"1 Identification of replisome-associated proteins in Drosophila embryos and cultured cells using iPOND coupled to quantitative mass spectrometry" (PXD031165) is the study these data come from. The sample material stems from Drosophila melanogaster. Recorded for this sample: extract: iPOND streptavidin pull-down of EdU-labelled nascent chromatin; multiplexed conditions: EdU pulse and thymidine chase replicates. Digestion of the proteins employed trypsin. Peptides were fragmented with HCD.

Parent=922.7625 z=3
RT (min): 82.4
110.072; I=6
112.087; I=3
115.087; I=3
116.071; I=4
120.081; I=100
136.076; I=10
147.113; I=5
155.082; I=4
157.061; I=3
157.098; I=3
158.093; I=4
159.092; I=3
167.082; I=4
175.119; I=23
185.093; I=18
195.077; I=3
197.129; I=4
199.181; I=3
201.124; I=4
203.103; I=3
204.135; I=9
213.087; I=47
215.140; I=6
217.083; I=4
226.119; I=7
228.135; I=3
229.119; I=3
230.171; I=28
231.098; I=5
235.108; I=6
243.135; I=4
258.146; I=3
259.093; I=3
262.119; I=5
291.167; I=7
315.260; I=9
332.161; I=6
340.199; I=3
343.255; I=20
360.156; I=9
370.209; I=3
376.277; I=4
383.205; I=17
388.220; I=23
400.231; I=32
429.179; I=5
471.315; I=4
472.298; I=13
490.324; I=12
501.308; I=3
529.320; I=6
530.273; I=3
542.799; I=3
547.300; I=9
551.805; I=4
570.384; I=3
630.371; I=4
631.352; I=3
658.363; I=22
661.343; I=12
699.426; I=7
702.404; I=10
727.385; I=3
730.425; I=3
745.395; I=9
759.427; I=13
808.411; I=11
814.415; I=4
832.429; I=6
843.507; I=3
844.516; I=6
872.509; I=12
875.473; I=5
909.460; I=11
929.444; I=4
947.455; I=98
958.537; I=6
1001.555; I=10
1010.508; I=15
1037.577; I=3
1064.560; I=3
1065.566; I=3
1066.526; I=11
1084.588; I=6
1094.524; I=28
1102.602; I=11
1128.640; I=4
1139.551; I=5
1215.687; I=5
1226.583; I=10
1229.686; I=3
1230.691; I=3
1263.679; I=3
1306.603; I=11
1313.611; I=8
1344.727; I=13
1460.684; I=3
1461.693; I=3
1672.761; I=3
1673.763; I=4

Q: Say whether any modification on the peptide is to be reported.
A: Yes, report a TMT 6/10/11-plex tag on the N-terminus.

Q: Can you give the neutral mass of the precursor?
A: 2765.266 Da = 3 × (m/z − 1.00728).

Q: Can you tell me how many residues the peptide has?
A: 23 amino acid residues.

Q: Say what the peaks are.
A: 175.119 y(1) +R, 400.231 y(4) +PGA, 547.300 y(5) +F, 661.343 y(6) +N, 808.411 y(7) +F, 909.460 y(8) +T, 1010.508 y(9) +T, 1139.551 y(10) +E, 1226.583 y(11) +S, 1313.611 y(12) +S, 1460.684 y(13) +F, 1672.761 y(15) +PD, 343.255 b(1) +(tmt)-L, 472.298 b(2) +E, 529.320 b(3) +G, 658.363 b(4) +E, 745.395 b(5) +S, 832.429 b(6) +S, 947.455 b(7) +D, 1094.524 b(8) +F, 1306.603 b(10) +PD, 158.093 y(1)-NH3, 383.205 y(4)-NH3, 530.273 y(5)-NH3, 727.385 b(5)-H2O, 814.415 b(6)-H2O, 929.444 b(7)-H2O, 315.260 a(1), 630.371 a(4), 1066.526 a(8), 155.082 internal-PG, 185.093 internal-PD-CO, 203.103 internal-TT, 213.087 internal-PD, 217.083 internal-ES, 226.119 internal-PGA, 231.098 internal-ET, 235.108 internal-FS, 262.119 internal-FN, 360.156 internal-DFP, 112.087 immonium R-NH3, 120.081 immonium F, 230.171 tag ion, 1461.693 y(13) 13C, 1673.763 y(15) 13C

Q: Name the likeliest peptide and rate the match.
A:
  (tmt)-LEGESSDFPDFSSETTFNFPGAR [99%]

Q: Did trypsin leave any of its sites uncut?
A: Zero missed sites.

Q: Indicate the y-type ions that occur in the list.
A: y1, y4, y5, y6, y7, y8, y9, y10, y11, y12, y13 and y15.

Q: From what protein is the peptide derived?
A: PDGF- and VEGF-receptor related, isoform J (Pvr, E1JHB7), residues 1419 to 1441.